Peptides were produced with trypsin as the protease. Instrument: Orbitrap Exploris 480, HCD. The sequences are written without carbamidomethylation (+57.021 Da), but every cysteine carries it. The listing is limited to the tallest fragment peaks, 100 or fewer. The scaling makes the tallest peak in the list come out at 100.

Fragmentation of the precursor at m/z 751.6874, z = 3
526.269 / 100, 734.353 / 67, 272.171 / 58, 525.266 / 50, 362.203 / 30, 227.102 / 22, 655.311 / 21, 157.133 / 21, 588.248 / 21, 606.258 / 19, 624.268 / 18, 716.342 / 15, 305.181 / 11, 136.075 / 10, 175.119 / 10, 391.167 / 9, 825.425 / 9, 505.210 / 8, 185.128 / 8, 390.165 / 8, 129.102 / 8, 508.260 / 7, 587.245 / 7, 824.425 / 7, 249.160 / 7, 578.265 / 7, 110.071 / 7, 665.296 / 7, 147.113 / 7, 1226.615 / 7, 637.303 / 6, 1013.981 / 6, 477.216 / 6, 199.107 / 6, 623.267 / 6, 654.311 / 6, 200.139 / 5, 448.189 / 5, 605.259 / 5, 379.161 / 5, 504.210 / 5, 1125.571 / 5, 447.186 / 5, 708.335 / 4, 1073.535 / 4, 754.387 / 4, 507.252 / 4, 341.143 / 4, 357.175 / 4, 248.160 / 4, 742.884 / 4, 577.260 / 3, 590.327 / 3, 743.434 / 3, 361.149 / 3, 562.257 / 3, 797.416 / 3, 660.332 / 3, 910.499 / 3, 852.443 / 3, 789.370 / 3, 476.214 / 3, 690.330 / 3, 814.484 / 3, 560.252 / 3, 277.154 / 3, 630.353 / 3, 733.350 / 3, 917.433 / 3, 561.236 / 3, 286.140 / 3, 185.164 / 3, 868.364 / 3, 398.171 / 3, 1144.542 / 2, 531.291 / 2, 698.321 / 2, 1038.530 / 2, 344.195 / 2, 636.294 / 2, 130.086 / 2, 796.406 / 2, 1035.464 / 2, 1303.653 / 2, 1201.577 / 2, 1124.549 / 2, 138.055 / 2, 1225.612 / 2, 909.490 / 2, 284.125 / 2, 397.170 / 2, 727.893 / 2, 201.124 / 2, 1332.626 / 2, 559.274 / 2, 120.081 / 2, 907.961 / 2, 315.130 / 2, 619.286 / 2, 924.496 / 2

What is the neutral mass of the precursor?
Take the m/z, subtract 1.00728, multiply what remains by 3, and you get 2252.040 Da.

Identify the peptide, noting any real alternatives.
{"ALGDIDAQHMQGVQETATDPR": 0.99}

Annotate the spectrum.
- y1, 175.119
- y2, 272.171
- y5, 559.274
- y6, 660.332
- y7, 789.370
- y8, 917.433
- y10, 1073.535
- y11, 1201.577
- y12, 1332.626
- b2, 185.128
- b4, 357.175
- b12²⁺, 619.286
- b10-NH3, 1035.464
- a2, 157.133
- H immonium, 110.071

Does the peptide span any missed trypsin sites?
No missed cleavages.

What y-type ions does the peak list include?
y1, y2, y5, y6, y7, y8, y10, y11 and y12.

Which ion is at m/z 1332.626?
m/z 1332.626 is due to y12, that is, the last 12 residues (MQGVQETATDPR), charge 1+.

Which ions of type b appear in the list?
b2, b4 and b12.